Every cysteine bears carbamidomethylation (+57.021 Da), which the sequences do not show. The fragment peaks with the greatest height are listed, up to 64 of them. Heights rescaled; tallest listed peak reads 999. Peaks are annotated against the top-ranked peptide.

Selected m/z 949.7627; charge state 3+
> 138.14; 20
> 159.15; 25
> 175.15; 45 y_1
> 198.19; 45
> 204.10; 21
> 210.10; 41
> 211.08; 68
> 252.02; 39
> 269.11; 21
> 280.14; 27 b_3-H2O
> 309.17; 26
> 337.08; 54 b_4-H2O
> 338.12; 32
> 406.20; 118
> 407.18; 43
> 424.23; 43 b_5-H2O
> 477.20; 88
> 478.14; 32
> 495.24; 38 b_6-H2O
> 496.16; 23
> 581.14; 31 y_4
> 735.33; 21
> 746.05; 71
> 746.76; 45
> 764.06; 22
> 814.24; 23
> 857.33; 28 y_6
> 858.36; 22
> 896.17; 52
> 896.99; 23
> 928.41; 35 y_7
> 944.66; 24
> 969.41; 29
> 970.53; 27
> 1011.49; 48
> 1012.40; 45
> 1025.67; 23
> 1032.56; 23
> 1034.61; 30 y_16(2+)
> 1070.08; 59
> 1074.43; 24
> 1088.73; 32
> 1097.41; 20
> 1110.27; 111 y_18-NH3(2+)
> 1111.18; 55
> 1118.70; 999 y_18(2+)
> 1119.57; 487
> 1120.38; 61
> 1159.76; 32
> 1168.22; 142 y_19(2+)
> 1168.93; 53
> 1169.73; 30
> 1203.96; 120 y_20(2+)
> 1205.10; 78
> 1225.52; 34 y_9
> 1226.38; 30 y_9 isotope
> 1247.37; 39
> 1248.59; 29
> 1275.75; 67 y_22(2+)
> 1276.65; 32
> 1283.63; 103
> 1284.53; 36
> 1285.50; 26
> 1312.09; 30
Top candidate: EPAGSAVPAQSRPCVDCHAFEFMQR
Est. probability: 99%
Mods: only the fixed ones
Molecular formula: C120H183N37O38S3
Error: -0.8 ppm
Bonds covered: 10 of 24
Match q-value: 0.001
Source protein: NELL2-interacting cell ontogeny regulator 1 (NICOL1, Q5BLP8)
Location: 35-59
Protein's organism: Homo sapiens
Neutral mass: 2846.266 Da
Residues the ladder does not order: E1-A3, G4-S5, P8-A9, Q10-D16, C17-H18, F20-E21, F22-Q24

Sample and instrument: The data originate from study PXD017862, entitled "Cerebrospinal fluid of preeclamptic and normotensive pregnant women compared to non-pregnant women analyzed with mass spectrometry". This sample is of Homo sapiens origin. The study asks whether pregnancy-related proteins in cerebrospinal fluid are associated with preeclampsia. CSF collected at spinal anesthesia from preeclamptic women, normotensive pregnant women and non-pregnant women was compared by label-free proteomics. Sample conditions: material: cerebrospinal fluid. The proteins had been digested by trypsin. The fragmentation method was HCD, and the measurements were made on Orbitrap Fusion Lumos. Expect fragment mass errors of up to 0.5 m/z.